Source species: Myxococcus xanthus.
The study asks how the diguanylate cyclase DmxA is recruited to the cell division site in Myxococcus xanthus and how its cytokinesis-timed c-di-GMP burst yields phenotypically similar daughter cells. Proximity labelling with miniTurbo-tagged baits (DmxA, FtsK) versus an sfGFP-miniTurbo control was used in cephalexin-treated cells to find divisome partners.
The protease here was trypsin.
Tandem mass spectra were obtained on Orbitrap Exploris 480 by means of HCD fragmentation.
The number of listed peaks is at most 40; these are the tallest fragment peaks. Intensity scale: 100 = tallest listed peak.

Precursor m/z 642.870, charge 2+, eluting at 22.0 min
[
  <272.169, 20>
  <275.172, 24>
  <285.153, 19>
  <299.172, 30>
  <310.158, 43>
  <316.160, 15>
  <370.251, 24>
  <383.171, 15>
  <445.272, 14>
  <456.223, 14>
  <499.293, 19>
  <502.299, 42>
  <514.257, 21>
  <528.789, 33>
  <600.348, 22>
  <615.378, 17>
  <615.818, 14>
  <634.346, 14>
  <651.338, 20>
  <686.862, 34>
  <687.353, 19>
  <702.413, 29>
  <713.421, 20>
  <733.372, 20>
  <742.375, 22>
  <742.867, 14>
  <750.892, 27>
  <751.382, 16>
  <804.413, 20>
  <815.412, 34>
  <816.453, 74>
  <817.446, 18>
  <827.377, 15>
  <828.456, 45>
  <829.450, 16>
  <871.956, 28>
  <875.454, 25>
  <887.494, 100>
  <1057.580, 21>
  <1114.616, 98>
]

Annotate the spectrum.
275.172 y3, 285.153 b4, 299.172 int(LAN), 445.272 y5, 502.299 y6, 615.378 y7, 634.346 precursor-NH3++, 702.413 y8, 816.453 y9, 887.494 y10, 1057.580 y12, 1114.616 y13

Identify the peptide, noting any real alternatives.
AVGGLANSIGGIAGK - 0.99